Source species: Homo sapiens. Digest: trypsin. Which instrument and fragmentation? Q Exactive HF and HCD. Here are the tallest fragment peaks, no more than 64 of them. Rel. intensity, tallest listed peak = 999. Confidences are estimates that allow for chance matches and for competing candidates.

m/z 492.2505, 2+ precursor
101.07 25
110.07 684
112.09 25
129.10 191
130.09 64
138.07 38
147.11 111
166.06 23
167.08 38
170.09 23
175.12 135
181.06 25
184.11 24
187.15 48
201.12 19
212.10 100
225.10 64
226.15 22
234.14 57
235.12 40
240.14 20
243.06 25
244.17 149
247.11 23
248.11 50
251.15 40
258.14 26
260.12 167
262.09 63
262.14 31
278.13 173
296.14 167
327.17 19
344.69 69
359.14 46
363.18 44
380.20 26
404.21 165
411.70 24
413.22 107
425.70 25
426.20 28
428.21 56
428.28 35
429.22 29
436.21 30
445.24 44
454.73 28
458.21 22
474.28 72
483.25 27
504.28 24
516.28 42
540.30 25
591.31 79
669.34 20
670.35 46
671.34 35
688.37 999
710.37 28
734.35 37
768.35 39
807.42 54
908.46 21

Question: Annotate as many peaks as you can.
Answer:
- 110.07: imm H
- 112.09: imm R-NH3
- 175.12: y1
- 201.12: internal-VT
- 225.10: internal-SH
- 235.12: internal-HP
- 278.13: b3-H2O
- 296.14: b3
- 344.69: y6 2+
- 404.21: y7-H2O 2+
- 413.22: y7 2+
- 483.25: prec-H2O 2+
- 504.28: y4
- 591.31: y5
- 670.35: y6-H2O
- 671.34: y6-NH3
- 688.37: y6
- 807.42: y7-H2O

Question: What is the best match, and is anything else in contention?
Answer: ASHPSVTER
Reliability: confident

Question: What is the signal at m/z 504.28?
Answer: Ion y4 is the peak at m/z 504.28: the last 4 residues (VTER), charge 1+.

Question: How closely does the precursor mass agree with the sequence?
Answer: The computed m/z is 492.2489; the error is therefore +3.3 ppm.

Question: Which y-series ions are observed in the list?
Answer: y1, y4, y5, y6 and y7.

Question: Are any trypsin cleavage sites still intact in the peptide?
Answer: Count: 0.